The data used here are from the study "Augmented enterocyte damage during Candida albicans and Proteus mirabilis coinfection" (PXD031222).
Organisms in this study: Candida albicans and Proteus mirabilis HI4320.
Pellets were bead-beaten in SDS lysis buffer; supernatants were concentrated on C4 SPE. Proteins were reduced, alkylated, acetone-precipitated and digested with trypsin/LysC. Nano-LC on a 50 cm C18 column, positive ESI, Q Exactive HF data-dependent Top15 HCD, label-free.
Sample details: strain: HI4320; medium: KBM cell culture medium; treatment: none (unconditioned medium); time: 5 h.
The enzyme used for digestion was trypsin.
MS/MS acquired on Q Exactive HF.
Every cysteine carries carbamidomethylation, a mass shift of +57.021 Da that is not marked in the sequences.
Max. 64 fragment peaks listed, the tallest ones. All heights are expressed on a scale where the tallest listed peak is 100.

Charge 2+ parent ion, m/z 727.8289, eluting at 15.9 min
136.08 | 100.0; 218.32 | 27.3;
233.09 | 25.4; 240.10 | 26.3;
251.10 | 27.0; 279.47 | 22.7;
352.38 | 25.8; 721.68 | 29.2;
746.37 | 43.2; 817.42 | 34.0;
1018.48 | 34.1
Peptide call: YSADSNAEAENRK 90%
Modified residues: none | Theoretical neutral mass: 1453.6433 Da | Mass error: -0.1 ppm | Share of listed intensity explained: 67% | Backbone bonds with an ion: 4 of 12 | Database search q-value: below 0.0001 | Protein: NADH dehydrogenase (ndh, B4EVE9) | Location: 159-171 | Protein's organism: Proteus mirabilis | Measured neutral mass: 1453.643 Da
Matched peaks:
| m/z | ion |
|---|---|
| 136.08 | immonium Y |
| 233.09 | b2-H2O |
| 251.10 | b2 |
| 746.37 | y6 |
| 817.42 | y7 |
| 1018.48 | y9 |